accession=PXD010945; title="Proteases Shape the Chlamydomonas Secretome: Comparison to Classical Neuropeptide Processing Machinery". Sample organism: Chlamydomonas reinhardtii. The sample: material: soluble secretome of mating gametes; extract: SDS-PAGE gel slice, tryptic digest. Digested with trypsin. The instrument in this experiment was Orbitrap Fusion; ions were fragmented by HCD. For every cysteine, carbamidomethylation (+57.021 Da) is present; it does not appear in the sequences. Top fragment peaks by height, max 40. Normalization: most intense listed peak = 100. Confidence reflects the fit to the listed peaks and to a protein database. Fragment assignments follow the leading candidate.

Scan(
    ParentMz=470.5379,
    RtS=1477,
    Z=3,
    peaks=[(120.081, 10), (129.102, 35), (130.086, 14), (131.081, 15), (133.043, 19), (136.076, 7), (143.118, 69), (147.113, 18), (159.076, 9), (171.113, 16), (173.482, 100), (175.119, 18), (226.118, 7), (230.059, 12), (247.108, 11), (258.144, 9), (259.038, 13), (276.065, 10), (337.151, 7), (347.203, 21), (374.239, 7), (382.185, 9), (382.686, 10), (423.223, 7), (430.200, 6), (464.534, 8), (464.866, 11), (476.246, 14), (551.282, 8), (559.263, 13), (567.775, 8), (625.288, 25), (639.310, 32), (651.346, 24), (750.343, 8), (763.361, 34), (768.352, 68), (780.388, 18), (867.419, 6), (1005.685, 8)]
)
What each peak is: y1 +K at 147.113; y3 +FE at 423.223; y4 +Q at 551.282; y6 +PD at 763.361; y6++ at 382.185; y9++ +QDK at 567.775; y10++ +D at 625.288; b2 +CD at 276.065; y1-H2O at 129.102; y1-NH3 at 130.086; y2-H2O at 258.144; y9-NH3++ at 559.263; a1 at 133.043; parent-H2O+++ at 464.534; parent-NH3+++ at 464.866; immonium F at 120.081
Likeliest peptide: CDQDKPDQFEK, 99%
Modifications: only the fixed ones
Molecular formula: C58H88N16O23S
Precursor mass error: -0.7 ppm
Explained intensity: 32%
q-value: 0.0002
From protein: Intraflagellar transport protein 25 (IFT25, B8LIX8)
Species: Chlamydomonas reinhardtii
Further peaks fit a co-eluting peptide: AVEYETAR (2+, m/z 469.73): b2 at 171.113; y1 at 175.119; y3 at 347.203; y4 at 476.246; y5 at 639.310; y6 at 768.352; y7 at 867.419